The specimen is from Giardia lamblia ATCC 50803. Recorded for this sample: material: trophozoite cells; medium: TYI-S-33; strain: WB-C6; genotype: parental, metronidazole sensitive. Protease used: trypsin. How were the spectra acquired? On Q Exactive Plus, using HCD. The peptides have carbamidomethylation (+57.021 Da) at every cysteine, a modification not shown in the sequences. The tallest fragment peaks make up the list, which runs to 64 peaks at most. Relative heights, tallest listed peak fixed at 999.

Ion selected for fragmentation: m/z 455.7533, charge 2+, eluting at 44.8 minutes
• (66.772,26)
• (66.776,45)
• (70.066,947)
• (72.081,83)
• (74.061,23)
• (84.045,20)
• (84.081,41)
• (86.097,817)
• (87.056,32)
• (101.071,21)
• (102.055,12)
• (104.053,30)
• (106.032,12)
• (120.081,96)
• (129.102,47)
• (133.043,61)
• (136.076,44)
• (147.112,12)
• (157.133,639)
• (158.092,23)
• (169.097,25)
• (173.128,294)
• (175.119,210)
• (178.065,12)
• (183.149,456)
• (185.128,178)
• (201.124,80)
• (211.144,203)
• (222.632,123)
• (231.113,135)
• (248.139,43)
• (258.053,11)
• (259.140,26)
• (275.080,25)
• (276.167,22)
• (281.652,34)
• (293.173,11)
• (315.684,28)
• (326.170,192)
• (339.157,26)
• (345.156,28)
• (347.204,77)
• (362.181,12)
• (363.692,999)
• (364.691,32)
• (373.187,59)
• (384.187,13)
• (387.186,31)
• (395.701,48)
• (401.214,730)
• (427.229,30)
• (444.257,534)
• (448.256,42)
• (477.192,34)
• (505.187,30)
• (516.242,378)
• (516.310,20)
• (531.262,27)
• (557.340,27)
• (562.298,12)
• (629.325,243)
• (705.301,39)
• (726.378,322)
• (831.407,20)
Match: ALPLDPER [0.99]
Bond coverage: 5 of 7
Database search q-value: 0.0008
Protein match: Stress-induced-phosphoprotein 1 (GL50803_0027310, A8BX22)
Organism: Giardia intestinalis
Observed mass: 909.492 Da
Order taken from the database: A1-L2, P6-E7
Interpreted peaks:
| m/z | ion |
|---|---|
| 175.12 | y1 |
| 401.21 | y3 |
| 516.24 | y4 |
| 629.33 | y5 |
| 726.38 | y6 |
| 363.69 | y6^2 |
| 185.13 | b2 |
| 158.09 | y1-NH3 |
| 384.19 | y3-NH3 |
| 157.13 | a2 |
| 183.15 | internal LP-CO |
| 211.14 | internal LP |
| 326.17 | internal PLD |
| 70.07 | P immonium |
| 84.05 | E-H2O immonium |
| 86.10 | L/I immonium |
| 102.06 | E immonium |